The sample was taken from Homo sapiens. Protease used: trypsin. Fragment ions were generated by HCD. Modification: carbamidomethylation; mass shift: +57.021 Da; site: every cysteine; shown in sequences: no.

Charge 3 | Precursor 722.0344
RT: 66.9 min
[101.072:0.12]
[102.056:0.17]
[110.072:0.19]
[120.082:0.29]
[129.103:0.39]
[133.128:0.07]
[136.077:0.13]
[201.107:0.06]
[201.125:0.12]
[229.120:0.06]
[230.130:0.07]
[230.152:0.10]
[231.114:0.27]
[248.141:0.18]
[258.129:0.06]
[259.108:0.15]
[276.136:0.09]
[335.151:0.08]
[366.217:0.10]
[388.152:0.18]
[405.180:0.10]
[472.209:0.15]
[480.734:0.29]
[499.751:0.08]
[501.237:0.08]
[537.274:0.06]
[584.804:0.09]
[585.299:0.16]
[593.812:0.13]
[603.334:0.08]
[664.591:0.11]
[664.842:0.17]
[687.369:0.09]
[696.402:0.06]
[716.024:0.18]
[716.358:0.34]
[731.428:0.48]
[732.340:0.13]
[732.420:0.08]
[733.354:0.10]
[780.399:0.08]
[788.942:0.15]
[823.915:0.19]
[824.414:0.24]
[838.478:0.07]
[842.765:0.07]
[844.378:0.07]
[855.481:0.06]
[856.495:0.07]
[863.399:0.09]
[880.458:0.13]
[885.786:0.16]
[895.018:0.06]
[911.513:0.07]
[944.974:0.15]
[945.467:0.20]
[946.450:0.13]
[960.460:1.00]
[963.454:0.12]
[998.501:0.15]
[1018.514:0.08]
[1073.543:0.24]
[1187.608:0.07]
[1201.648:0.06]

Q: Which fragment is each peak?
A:
| m/z | ion |
|---|---|
| 101.072 | a1 |
| 102.056 | immonium E |
| 110.072 | immonium H |
| 120.082 | immonium F |
| 201.125 | internal-LS |
| 230.152 | internal-TK |
| 248.141 | a2 |
| 259.108 | b2-NH3 |
| 276.136 | b2 |
| 335.151 | y2 |
| 388.152 | b3-NH3 |
| 405.180 | b3 |
| 472.209 | y3 |
| 480.734 | y7²⁺ |
| 501.237 | b4-NH3 |
| 537.274 | y8²⁺ |
| 585.299 | y4 |
| 593.812 | b10-H2O²⁺ |
| 716.024 | parent-H2O³⁺ |
| 716.358 | parent-NH3³⁺ |
| 780.399 | y12²⁺ |
| 823.915 | y13²⁺ |
| 824.414 | y13²⁺ isotope |
| 863.399 | y6 |
| 880.458 | y14²⁺ |
| 944.974 | y15²⁺ |
| 960.460 | y7 |
| 963.454 | b8 |
| 1018.514 | y16²⁺ |
| 1073.543 | y8 |
| 1187.608 | b10-NH3 |
| 1201.648 | y9 |

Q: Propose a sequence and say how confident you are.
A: QFELSEQTKLPMFLHCR, confident